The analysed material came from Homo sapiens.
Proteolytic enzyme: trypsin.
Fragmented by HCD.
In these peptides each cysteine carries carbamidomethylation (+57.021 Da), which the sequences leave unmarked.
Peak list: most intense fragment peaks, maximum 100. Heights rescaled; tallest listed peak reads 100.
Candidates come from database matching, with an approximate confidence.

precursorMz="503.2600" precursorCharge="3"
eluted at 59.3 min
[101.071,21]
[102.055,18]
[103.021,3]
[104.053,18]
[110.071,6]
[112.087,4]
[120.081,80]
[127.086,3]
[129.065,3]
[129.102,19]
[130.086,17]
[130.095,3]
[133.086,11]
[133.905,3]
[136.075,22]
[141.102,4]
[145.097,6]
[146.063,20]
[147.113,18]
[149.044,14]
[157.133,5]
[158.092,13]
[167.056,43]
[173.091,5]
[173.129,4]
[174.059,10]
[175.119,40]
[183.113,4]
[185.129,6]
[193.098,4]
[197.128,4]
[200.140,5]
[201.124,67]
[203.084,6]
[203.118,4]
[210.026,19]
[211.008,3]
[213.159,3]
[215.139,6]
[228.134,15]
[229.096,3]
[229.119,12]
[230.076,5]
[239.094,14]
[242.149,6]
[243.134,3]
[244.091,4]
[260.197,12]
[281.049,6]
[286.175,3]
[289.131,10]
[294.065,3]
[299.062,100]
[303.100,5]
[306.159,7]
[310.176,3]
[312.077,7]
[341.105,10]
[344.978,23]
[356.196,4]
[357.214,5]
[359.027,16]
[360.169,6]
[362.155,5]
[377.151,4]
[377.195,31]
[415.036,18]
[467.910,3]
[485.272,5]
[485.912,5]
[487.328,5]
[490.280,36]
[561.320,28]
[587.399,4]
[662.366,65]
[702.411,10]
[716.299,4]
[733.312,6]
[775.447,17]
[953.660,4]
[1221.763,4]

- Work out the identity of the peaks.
  m/z 175.119: y1
m/z 306.159: y2
m/z 377.195: y3
m/z 490.280: y4
m/z 561.320: y5
m/z 662.366: y6
m/z 775.447: y7
m/z 229.119: b2
m/z 733.312: b6
m/z 158.092: y1-NH3
m/z 289.131: y2-NH3
m/z 360.169: y3-NH3
m/z 716.299: b6-NH3
m/z 201.124: a2
m/z 145.097: internal TA-CO
m/z 157.133: internal AL-CO
m/z 173.091: internal TA
m/z 185.129: internal AL
m/z 197.128: internal LT-H2O
m/z 203.084: internal AM
m/z 215.139: internal LT
m/z 230.076: internal DN
m/z 242.149: internal LQ
m/z 244.091: internal QD
m/z 286.175: internal LTA
m/z 357.214: internal TALA
m/z 101.071: immonium Q
m/z 104.053: immonium M
m/z 112.087: immonium R-NH3
m/z 120.081: immonium F

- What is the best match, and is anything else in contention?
    DLQDNFLTALAMR (very high, 99%)

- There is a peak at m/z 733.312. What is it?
  The identity of the m/z 733.312 peak is b6: the first 6 residues (DLQDNF), charge 1+.